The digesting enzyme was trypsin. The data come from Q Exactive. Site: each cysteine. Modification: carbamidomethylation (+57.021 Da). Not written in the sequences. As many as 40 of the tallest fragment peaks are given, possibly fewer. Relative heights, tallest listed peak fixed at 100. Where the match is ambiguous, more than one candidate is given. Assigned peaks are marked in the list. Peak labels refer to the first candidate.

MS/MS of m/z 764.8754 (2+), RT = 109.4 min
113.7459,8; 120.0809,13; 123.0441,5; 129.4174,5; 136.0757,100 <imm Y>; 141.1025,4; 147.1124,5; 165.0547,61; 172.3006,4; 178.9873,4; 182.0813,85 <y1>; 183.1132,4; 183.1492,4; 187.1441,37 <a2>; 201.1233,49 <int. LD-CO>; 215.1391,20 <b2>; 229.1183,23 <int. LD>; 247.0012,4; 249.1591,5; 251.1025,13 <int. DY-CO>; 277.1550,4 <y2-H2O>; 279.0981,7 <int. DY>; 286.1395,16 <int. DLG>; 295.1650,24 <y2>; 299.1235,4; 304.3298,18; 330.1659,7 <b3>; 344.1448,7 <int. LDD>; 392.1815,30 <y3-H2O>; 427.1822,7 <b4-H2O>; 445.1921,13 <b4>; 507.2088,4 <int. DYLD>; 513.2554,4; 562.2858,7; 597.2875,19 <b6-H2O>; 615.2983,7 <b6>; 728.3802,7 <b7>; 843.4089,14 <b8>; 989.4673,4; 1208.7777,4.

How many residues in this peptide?
Length: 13 residues.

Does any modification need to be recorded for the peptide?
No, nothing to report.

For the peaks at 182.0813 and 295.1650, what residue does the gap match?
The spacing of 113.0837 matches leucine or isoleucine (L/I), whose residue mass is 113.0841.

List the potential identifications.
TLDDLGLDYLDLY [very strong]

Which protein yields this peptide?
NAD(P)H-dependent D-xylose reductase (XYL1, A0A1Q9ESH8, Symbiodinium microadriaticum), residues 955 to 967; number of other genes with the same peptide: 1.

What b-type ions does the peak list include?
b2, b3, b4, b6, b7 and b8.

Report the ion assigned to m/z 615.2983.
m/z: 615.2983 | Ion: b6 | Description: the first 6 residues (TLDDLG), charge 1+